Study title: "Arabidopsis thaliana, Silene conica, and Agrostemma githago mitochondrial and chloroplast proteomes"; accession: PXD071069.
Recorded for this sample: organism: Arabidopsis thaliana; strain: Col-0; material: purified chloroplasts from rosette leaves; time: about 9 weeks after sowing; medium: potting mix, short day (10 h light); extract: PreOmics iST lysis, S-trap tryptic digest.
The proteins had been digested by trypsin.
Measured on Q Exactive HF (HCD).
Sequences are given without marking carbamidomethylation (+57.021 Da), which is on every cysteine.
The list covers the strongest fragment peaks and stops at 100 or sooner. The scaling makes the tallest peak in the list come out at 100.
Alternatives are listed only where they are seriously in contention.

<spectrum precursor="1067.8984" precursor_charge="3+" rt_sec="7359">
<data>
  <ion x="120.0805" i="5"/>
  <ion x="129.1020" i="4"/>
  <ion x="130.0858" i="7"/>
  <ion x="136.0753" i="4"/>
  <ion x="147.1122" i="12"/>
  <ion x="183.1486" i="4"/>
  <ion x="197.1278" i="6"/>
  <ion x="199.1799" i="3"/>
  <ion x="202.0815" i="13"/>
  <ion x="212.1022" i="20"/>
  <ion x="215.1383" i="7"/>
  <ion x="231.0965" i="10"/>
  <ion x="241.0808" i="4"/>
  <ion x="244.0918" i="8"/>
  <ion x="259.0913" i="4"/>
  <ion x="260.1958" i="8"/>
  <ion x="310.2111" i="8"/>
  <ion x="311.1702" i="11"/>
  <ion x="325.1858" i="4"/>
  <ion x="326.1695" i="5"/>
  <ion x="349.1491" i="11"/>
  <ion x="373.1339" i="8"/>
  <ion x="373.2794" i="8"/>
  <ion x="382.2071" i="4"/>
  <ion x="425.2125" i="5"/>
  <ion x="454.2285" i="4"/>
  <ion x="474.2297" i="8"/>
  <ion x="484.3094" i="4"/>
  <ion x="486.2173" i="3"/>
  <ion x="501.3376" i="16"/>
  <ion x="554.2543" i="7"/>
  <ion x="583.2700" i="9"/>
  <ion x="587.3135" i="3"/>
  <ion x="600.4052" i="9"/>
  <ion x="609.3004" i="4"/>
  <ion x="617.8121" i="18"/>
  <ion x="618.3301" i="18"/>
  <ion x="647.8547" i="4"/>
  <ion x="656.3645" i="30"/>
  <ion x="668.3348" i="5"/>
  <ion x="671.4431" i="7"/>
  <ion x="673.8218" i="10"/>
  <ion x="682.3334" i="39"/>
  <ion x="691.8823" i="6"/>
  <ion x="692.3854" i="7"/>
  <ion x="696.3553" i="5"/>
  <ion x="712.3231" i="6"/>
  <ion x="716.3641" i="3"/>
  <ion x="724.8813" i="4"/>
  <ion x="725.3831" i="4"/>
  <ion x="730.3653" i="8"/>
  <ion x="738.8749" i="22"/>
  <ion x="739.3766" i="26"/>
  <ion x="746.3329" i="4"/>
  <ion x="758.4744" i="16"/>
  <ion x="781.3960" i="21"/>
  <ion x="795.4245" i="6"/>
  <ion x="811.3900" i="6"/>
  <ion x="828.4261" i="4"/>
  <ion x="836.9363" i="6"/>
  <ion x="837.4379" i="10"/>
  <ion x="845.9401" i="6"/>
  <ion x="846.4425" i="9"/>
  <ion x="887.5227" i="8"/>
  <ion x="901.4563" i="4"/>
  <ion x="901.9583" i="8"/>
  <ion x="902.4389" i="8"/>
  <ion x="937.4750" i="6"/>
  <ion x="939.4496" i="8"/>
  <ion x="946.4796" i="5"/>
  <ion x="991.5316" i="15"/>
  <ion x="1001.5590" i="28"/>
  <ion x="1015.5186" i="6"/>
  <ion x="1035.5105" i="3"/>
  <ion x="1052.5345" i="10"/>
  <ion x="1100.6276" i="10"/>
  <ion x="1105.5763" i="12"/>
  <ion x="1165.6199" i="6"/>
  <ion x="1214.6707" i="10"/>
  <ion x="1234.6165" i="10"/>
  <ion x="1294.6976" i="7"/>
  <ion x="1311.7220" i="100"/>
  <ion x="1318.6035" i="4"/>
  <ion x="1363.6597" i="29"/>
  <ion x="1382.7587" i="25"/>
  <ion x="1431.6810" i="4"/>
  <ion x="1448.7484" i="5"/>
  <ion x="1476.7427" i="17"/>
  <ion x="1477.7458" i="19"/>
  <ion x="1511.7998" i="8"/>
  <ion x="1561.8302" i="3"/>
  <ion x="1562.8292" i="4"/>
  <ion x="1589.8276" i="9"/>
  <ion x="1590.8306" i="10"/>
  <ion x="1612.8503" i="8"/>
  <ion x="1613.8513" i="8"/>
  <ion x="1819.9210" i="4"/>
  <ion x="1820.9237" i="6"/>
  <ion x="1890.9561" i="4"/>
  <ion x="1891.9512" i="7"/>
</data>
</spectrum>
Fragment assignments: 120.08 imm F; 129.10 y1-H2O; 130.09 y1-NH3; 136.08 imm Y; 147.11 y1; 197.13 internal LT-H2O; 202.08 b2; 212.10 internal PN; 215.14 internal LT; 231.10 internal TE; 241.08 internal EE-H2O; 244.09 internal NE; 259.09 internal EE; 260.20 y2; 311.17 internal PNV; 325.19 internal PLN; 349.15 b3; 373.13 internal NEE; 373.28 y3; 382.21 internal APNV; 425.21 internal PNVN; 454.23 internal PLNE; 484.31 y4-NH3; 486.22 internal LNEE; 501.34 y4; 554.25 internal PNVNE; 583.27 internal PLNEE; 600.41 y5; 609.30 b10-NH3(2+); 617.81 b10(2+); 618.33 b5; 647.85 y12-NH3(2+); 656.36 y12(2+); 671.44 y6; 673.82 b11-NH3(2+); 682.33 b11(2+); 691.88 y13(2+); 692.39 y13(2+) 13C; 696.36 internal PLNEEL; 730.37 b12-NH3(2+); 738.87 b12(2+); 739.38 b12(2+) 13C; 758.47 y7; 781.40 b6; 795.42 b13(2+); 836.94 b14-H2O(2+); 837.44 b14-H2O(2+) 13C; 845.94 b14(2+); 846.44 b14(2+) 13C; 887.52 y8; 901.46 b15-H2O(2+); 901.96 b15-H2O(2+) 13C; 937.48 b16-NH3(2+); 991.53 b8; 1001.56 y9; 1100.63 y10; 1105.58 b9; 1214.67 y11; 1234.62 b10; 1294.70 y12-NH3; 1311.72 y12; 1363.66 b11; 1382.76 y13; 1448.75 a12; 1476.74 b12; 1477.75 b12 13C; 1511.80 y14; 1561.83 a13; 1562.83 a13 13C; 1589.83 b13; 1590.83 b13 13C; 1612.85 y15; 1613.85 y15 13C; 1819.92 b15; 1820.92 b15 13C; 1890.96 b16; 1891.95 b16 13C
Leading candidate: SNFIRYPLNEELLTEAPNVNESAVQLIK, 99%
Modified residues: none; Precursor error: +0.5 ppm; Share of listed intensity explained: 88%; Backbone bonds with an ion: 24 of 27; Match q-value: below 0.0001; Neutral mass: 3200.673 Da; Residues the ladder does not order: S1-N2, I4-R5, P7-L8